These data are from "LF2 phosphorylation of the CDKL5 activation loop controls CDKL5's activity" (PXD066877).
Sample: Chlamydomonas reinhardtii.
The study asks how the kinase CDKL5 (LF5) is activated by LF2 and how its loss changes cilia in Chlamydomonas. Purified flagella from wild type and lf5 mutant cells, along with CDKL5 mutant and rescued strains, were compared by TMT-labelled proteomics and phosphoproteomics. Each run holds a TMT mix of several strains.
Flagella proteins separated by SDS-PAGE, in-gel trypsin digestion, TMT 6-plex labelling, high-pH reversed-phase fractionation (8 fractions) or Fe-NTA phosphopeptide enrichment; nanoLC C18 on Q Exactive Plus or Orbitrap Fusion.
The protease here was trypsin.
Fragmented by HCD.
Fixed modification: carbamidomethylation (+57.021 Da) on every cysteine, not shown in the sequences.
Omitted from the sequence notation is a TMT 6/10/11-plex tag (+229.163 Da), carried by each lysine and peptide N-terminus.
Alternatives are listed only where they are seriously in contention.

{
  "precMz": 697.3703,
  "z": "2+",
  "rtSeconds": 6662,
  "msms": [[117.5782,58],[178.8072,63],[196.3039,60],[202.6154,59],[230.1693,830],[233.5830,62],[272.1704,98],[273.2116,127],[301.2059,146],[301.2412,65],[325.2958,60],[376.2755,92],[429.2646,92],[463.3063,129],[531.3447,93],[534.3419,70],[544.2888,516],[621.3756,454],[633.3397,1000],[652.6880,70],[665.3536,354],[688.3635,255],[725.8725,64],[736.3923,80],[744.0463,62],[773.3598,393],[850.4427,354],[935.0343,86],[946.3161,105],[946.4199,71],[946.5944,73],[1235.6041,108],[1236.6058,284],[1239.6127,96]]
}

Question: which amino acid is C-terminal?
Lysine, i.e. K.

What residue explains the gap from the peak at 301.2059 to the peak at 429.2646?
The two peaks differ by 128.0587; this matches glutamine (Q), residue mass 128.0586.

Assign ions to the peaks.
376.2755 y1 +K | 463.3063 y2 +S | 534.3419 y3 +A | 621.3756 y4 +S | 850.4427 y7 +GGD | 301.2059 b1 +A | 429.2646 b2 +Q | 544.2888 b3 +D | 773.3598 b6 +GGD | 273.2116 a1 | 688.3635 precursor-H2O++ | 230.1693 cleaved tag

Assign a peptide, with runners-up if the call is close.
AQDGGDSASK - high

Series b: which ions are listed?
b1, b2, b3 and b6.